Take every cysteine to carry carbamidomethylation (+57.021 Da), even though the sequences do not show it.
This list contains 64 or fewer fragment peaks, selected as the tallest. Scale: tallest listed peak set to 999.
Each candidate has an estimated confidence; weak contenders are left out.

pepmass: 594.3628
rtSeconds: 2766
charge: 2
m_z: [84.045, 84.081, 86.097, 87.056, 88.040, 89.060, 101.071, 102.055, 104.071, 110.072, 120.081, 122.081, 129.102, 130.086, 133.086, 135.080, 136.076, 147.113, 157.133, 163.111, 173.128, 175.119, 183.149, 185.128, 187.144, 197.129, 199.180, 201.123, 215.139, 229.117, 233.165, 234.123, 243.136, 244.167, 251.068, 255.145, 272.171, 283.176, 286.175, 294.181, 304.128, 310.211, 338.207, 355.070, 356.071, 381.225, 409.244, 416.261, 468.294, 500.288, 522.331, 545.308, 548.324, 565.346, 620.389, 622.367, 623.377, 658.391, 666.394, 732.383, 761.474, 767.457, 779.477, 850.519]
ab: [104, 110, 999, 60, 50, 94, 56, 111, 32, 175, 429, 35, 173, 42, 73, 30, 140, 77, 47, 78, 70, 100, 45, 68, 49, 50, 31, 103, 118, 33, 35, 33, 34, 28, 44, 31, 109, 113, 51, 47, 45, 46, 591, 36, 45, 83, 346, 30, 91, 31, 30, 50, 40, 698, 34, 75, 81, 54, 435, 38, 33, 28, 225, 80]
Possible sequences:
- [-17.0265]-QILALTPPVPR	99%
Mods: cyclisation to pyroglutamate on the N-terminus
Elemental formula: C56H94N14O14
Theoretical neutral mass: 1186.7074 Da
Matched intensity: 63%
Cleavages seen: 7 of 10
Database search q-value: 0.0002
Marked peaks:
84.045: a1
86.097: L/I immonium
101.071: Q immonium
157.133: int LA-28
175.119: y1
185.128: int LA
187.144: int LT-28
197.129: a2
215.139: int LT
255.145: y2-17
272.171: y2
283.176: y5^2
286.175: int ALT
294.181: int PPV
310.211: a3
338.207: b3
409.244: b4
468.294: y4
522.331: b5
548.324: y5-17
565.346: y5
623.377: b6
666.394: y6
761.474: y7-18
779.477: y7
850.519: y8

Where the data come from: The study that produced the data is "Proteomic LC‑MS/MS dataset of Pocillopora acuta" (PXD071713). Origin (species): Pocillopora acuta. Sample conditions: material: whole larvae (pool of 10); time: stage 4 settler. Enzyme: trypsin. The spectra come from Q Exactive HF, and fragmentation was by HCD.